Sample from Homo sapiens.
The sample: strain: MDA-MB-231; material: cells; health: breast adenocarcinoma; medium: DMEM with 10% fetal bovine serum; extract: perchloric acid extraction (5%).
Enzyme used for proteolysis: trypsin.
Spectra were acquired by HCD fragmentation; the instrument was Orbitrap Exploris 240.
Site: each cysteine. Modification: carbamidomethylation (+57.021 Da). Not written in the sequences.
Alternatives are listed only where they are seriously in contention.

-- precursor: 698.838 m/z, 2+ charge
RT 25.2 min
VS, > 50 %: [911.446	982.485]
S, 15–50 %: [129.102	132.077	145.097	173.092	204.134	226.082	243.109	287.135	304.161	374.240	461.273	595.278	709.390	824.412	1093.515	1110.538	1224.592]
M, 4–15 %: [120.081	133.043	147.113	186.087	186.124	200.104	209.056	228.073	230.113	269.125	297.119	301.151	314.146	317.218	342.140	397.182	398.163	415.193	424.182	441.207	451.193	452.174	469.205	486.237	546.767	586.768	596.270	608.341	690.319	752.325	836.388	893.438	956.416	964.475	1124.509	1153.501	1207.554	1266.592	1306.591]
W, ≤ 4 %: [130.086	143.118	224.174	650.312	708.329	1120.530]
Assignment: TANQASDTFSGIGK, probability 0.99
PTMs: none
Formula: C58H93N17O23
Calculated monoisotopic mass: 1395.6630 Da
Bond coverage: 12 of 13
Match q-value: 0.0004
Species: Homo sapiens
Precursor neutral mass: 1395.661 Da
What each peak is:
| m/z | ion |
|---|---|
| 120.081 | imm. F |
| 129.102 | y1-18 |
| 130.086 | y1-17 |
| 145.097 | a2 |
| 147.113 | y1 |
| 173.092 | b2 |
| 186.087 | internal AN |
| 186.124 | y2-18 |
| 200.104 | internal QA |
| 204.134 | y2 |
| 243.109 | internal NQ |
| 269.125 | b3-18 |
| 287.135 | b3 |
| 314.146 | internal ANQ |
| 317.218 | y3 |
| 374.240 | y4 |
| 397.182 | b4-18 |
| 398.163 | b4-17 |
| 415.193 | b4 |
| 461.273 | y5 |
| 469.205 | b5-17 |
| 546.767 | y11-18(2+) |
| 608.341 | y6 |
| 690.319 | precursor-17(2+) |
| 709.390 | y7 |
| 824.412 | y8 |
| 893.438 | y9-18 |
| 911.446 | y9 |
| 964.475 | y10-18 |
| 982.485 | y10 |
| 1093.515 | y11-17 |
| 1110.538 | y11 |
| 1207.554 | y12-17 |
| 1224.592 | y12 |